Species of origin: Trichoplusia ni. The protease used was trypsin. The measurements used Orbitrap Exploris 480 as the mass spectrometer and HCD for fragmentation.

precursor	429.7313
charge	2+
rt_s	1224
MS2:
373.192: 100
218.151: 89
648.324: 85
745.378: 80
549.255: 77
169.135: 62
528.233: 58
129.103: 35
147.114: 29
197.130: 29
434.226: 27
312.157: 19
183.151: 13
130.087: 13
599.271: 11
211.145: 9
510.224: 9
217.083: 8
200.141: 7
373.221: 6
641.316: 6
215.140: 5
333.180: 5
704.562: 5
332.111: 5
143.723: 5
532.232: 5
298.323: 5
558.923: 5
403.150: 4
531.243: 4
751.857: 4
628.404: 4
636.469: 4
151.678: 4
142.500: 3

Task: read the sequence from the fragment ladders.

Precursor (2+) at m/z 429.7313: neutral mass 857.448 Da.

The y series is read from the C-terminus and starts from water plus a proton (19.018):
y1 147.114: +128.096 = K
y2 218.151: +71.037 = A
y3 333.180: +115.029 = D
y4 434.226: +101.046 = T
y5 549.255: +115.029 = D
y6 648.324: +99.069 = V
y7 745.378: +97.054 = P
From: last y ion; to: whole peptide (MH+); difference: 113.08 = L/I

For the b series, read from the N-terminus and start from a proton (1.007):
b2 211.145: +210.138 = possibly L/I + P (order not shown)
b(n) 641.316: +430.171 = a gap of unknown composition
Gap from the last b ion to MH+ - H2O: 199.13 = possibly A + K (order not shown)

Sequence matched: IPVDTDAK (theoretical mass 857.449 Da). Caveat: nothing in these steps tells L from I.

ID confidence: near certain, 99%
Fragment annotation:
129.103  y1-H2O
130.087  y1-NH3
147.114  y1
169.135  int PV-CO
183.151  a2
197.130  int PV
200.141  y2-H2O
211.145  b2
217.083  int DT
218.151  y2
312.157  int PVD
332.111  int DTD
333.180  y3
373.192  y7++
403.150  int DTDA
434.226  y4
528.233  int PVDTD
531.243  y5-H2O
532.232  y5-NH3
549.255  y5
599.271  int PVDTDA
641.316  b6
648.324  y6
745.378  y7